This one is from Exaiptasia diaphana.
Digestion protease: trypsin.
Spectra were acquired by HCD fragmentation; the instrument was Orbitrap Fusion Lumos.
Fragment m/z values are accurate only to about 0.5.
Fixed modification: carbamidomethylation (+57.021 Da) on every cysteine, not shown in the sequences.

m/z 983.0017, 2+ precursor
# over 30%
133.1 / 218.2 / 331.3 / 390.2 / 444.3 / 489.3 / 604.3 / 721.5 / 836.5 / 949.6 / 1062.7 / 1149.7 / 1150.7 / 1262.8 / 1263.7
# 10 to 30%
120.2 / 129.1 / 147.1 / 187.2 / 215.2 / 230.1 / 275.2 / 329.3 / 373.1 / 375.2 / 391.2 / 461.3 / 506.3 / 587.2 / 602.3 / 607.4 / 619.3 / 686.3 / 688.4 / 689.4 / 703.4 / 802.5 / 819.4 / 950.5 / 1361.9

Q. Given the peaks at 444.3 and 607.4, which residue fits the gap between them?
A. The gap amounts to 163.1; the matching residue is tyrosine (Y) at residue mass 163.1.

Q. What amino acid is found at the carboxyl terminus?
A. K, lysine.

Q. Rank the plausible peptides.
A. {"DVCNDVLSLLDNYLIAK": "99%"}

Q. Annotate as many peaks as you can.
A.
129.1,y1-18
147.1,y1
187.2,a2
215.2,b2
218.2,y2
331.3,y3
375.2,b3
444.3,y4
461.3,a4
489.3,b4
587.2,b5-17
604.3,b5
607.4,y5
686.3,b6-17
703.4,b6
721.5,y6
819.4,y7-17
836.5,y7
949.6,y8
950.5,y8 isotope
1062.7,y9
1149.7,y10
1150.7,y10 isotope
1262.8,y11
1263.7,y11 isotope
1361.9,y12